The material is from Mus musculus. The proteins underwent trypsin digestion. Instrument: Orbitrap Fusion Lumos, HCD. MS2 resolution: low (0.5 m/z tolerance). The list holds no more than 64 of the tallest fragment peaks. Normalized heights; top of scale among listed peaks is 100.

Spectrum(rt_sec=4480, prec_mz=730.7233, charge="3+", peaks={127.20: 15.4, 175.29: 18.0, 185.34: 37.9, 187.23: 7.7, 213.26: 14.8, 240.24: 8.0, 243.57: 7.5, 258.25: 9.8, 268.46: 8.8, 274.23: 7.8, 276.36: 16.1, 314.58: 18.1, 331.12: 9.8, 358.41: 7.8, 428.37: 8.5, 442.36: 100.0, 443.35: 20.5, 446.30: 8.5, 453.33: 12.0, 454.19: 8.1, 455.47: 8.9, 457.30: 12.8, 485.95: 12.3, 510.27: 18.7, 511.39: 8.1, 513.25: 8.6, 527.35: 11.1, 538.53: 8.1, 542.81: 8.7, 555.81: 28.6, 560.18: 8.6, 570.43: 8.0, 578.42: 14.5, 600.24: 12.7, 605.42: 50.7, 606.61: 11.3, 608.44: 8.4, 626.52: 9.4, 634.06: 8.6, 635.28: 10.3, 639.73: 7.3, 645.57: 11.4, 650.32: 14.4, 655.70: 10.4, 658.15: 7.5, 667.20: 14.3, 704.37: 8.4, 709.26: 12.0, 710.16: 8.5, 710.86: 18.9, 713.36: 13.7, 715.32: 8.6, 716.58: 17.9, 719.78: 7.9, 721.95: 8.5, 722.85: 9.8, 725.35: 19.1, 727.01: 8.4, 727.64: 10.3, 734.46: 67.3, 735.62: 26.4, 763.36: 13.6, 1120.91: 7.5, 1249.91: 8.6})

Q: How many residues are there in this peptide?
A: Residue count: 19.

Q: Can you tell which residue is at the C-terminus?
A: It is arginine (R).

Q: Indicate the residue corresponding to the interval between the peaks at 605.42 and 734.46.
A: A gap of 129.04 fits glutamate (E), residue mass 129.04.

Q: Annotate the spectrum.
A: 175.29 is y1, 274.23 is y2, 605.42 is y5, 734.46 is y6, 185.34 is b2, 626.52 is b6, 727.64 is b7, 716.58 is y6-H2O, 608.44 is b6-H2O, 442.36 is y4 or b4, 527.35 is a5 or b10-H2O^2, 606.61 is y5 M+1, 735.62 is y6 M+1

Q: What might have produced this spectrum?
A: LAEQIATLC[Carbamidomethyl]ATLK[Carbamyl]EYPAVR
Certainty: probable, 90%

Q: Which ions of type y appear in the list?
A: y1, y2, y5 and y6.